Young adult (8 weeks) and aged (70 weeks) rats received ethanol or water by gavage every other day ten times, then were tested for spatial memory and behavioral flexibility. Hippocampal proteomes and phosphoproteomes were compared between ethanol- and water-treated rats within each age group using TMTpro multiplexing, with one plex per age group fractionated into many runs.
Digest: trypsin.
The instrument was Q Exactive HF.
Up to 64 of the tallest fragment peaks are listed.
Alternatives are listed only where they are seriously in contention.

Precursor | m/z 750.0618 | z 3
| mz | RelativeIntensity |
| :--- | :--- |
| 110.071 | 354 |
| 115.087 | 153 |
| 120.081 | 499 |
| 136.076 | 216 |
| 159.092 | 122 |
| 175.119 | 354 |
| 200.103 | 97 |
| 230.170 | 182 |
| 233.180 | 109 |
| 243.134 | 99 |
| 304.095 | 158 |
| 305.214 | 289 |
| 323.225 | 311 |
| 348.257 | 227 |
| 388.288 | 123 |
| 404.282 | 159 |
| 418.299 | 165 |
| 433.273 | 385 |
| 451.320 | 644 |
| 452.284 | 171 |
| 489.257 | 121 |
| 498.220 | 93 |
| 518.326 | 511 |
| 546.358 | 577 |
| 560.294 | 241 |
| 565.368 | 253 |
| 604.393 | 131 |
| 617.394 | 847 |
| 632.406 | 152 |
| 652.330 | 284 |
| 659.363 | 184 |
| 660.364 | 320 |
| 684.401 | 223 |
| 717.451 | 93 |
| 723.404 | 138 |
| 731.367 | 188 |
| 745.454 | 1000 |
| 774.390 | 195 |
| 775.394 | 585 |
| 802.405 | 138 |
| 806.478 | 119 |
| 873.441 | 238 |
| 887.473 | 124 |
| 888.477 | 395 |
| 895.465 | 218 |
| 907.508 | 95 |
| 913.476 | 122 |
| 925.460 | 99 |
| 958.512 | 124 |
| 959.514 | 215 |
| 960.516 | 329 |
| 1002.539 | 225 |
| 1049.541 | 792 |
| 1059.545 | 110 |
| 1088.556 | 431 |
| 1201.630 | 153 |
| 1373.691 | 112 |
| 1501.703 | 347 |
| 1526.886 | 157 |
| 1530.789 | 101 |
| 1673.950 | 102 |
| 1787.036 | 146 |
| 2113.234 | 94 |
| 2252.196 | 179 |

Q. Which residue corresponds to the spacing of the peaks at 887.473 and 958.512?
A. Delta = 71.039; match: alanine (A) (residue mass 71.037).

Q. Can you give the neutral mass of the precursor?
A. 2247.164 Da, found by subtracting 1.00728 from the m/z and multiplying the difference by 3.

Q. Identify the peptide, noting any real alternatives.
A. [+304.2071]-QLAQMGDLEAIDVAQWR 0.99

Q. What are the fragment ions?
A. imm(W) (159.092) | y1 (175.119) | internal-MGD (304.095) | tag ion (305.214) | b1 (433.273) | y3 (489.257) | b2 (546.358) | y4 (560.294) | b3 (617.394) | y5 (659.363) | b4 (745.454) | y6 (774.390) | y7 (887.473) | y8 (958.512)

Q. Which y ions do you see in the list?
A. y1, y3, y4, y5, y6, y7 and y8.